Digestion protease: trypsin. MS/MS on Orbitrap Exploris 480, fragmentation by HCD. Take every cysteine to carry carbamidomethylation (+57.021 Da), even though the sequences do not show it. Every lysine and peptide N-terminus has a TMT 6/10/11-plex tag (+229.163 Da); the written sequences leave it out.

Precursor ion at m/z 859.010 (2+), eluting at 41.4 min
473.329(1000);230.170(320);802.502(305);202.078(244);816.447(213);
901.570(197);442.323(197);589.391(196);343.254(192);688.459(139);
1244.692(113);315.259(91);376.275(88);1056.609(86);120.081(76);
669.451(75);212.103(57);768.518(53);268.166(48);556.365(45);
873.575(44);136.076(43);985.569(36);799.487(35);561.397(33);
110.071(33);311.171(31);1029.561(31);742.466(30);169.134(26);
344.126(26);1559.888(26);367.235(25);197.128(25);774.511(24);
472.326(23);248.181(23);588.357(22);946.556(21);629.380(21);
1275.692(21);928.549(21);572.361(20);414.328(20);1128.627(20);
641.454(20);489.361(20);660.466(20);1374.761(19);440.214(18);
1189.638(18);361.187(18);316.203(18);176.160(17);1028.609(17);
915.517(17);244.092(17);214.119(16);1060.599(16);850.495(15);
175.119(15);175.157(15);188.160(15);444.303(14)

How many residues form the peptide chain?
It contains 11 residues.

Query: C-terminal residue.
That is lysine (K).

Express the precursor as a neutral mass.
Result 1716.005 Da; calc: (m/z − 1.00728) × 2.

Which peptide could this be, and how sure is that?
* IVFVNVPMDPK: near certain

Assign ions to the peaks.
120.081 [imm(F)], 169.134 [internal-VP-CO], 197.128 [internal-VP], 214.119 [internal-VN], 230.170 [intact tag], 311.171 [internal-NVP], 315.259 [a1], 343.254 [b1], 344.126 [internal-PMD], 361.187 [internal-FVN], 376.275 [y1], 414.328 [a2], 442.323 [b2], 473.329 [y2], 561.397 [a3], 588.357 [y3], 589.391 [b3], 660.466 [a4], 688.459 [b4], 774.511 [a5], 802.502 [b5], 816.447 [y5], 850.495 [prec-NH3^2], 873.575 [a6], 901.570 [b6], 915.517 [y6], 1029.561 [y7], 1128.627 [y8], 1244.692 [b9], 1275.692 [y9], 1374.761 [y10]